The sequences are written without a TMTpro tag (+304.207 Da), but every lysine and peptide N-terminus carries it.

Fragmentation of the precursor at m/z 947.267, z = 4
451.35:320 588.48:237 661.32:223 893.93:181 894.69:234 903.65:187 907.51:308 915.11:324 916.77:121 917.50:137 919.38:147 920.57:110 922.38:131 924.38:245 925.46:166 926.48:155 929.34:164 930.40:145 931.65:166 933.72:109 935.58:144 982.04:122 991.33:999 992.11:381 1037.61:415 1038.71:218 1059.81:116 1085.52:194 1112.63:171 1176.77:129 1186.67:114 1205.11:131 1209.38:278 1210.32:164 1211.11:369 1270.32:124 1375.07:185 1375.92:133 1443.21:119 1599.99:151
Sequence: LDYNNIPTVVFSHPPIGTVGLTEDEAIHK isolated at M+1
Confidence in the match: tentative
Close rivals: LDYNN[Deamidated]IPTVVFSHPPIGTVGLTEDEAIHK [doubtful]; LDYN[Deamidated]NIPTVVFSHPPIGTVGLTEDEAIHK [doubtful]
Observed mass: 3785.039 Da (M+1 peak)
Peak annotations, taking the likeliest candidate: 451.35 -> y1 | 588.48 -> y2 | 991.33 -> y16²⁺ | 661.32 -> y16³⁺ | 1059.81 -> y17²⁺ | 1375.07 -> y23²⁺ | 924.38 -> b5 | 1037.61 -> b6 | 1085.52 -> b17²⁺ | 1270.32 -> b21²⁺ | 1443.21 -> b24²⁺ | 1112.63 -> b28³⁺ | 933.72 -> y15-H2O²⁺ | 982.04 -> y16-H2O²⁺ | 907.51 -> b5-NH3 | 925.46 -> b5 isotope | 1038.71 -> b6 isotope

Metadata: The sample was sourced from Homo sapiens. The sample: strain: HEK293T; material: cultured cells; extract: AHA-labelled newly synthesized proteins, streptavidin enrichment. Proteins were proteolysed with trypsin. Measured on Orbitrap Fusion Lumos (CID). Low-resolution MS/MS; allow 0.5 m/z on fragment masses.